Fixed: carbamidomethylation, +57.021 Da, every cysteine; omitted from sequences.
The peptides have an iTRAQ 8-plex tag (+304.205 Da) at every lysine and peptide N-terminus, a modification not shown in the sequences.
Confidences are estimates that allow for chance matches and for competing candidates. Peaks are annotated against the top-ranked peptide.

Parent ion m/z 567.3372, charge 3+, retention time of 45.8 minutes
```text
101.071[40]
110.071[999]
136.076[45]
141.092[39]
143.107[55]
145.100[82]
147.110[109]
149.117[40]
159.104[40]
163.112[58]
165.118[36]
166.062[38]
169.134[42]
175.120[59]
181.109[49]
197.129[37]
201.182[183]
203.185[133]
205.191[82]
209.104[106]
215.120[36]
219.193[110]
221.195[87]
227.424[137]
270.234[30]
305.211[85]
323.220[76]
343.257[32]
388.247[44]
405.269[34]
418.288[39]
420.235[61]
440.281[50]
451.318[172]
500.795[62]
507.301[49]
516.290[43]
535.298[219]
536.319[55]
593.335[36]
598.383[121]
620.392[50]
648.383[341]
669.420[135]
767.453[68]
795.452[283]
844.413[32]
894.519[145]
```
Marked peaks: 110.071 (Imm-H); 181.109 (internal-HA-CO); 209.104 (internal-HA); 305.211 (whole tag); 451.318 (y1); 507.301 (a2); 516.290 (b6++); 535.298 (b2); 598.383 (y2); 620.392 (a3); 648.383 (b3); 669.420 (y3); 767.453 (a4); 795.452 (b4); 894.519 (b5)
Peptide: TELFVHAFK (confident)
Modifications: only the fixed ones | Precursor mass error: -1.2 ppm | Matched intensity: 58% | Cleavages seen: 7 of 8 | Neutral mass: 1698.990 Da | Order not shown by the fragments: T1-E2

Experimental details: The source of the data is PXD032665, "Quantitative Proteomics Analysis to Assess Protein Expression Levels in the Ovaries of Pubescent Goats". The biological source of the sample is Capra hircus. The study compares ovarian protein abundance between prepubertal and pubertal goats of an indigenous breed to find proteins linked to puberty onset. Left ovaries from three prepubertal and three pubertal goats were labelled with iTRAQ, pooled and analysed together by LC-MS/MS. Sample details: strain: Anhui white goat; material: ovary; itraq mix: prepubertal and pubertal ovaries. The digestion used trypsin. Measurements were performed with Q Exactive HF as the instrument.